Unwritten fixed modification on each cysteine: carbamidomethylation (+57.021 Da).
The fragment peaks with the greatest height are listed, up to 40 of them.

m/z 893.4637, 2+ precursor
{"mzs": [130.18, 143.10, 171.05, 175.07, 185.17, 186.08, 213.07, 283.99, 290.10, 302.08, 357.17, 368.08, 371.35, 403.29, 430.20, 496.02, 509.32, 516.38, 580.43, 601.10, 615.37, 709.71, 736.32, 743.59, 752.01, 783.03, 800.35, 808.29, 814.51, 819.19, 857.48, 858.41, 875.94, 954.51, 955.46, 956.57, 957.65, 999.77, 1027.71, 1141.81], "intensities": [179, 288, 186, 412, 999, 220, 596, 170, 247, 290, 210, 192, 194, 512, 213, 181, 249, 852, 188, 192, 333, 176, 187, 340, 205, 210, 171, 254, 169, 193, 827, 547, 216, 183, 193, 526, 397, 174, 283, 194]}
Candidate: LVADDMNAVNQVIIDR (near certain, 99%)
Chemical formula: C75H128N22O26S
Calculated monoisotopic mass: 1784.9091 Da
Mass error: +2.1 ppm
Intensity explained: 62%
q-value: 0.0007
Neutral mass: 1784.913 Da
Annotation: y(1) at 175.07; a(2) at 185.17; b(2) at 213.07; b(3) at 283.99; y(2) at 290.10; a(4) at 371.35; y(3) at 403.29; y(4) at 516.38; y(5) at 615.37; y(6) at 743.59; y(13)^2 at 752.01; y(7) at 857.48; y(7) isotope at 858.41; y(8) at 956.57; y(8) isotope at 957.65; y(9) at 1027.71; y(10) at 1141.81

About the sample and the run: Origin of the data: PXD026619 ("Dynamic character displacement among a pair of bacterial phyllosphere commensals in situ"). Species in the dataset: Rhizobium sp. Leaf68 and Sphingomonas sp. Leaf257. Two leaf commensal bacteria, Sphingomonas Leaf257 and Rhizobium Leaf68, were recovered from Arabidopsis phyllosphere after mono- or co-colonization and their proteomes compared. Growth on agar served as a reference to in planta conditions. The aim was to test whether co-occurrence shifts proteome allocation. Enzyme used for proteolysis: trypsin. The mass spectrometer used was Orbitrap Fusion, with HCD as the fragmentation method. Fragment m/z values are accurate only to about 0.5.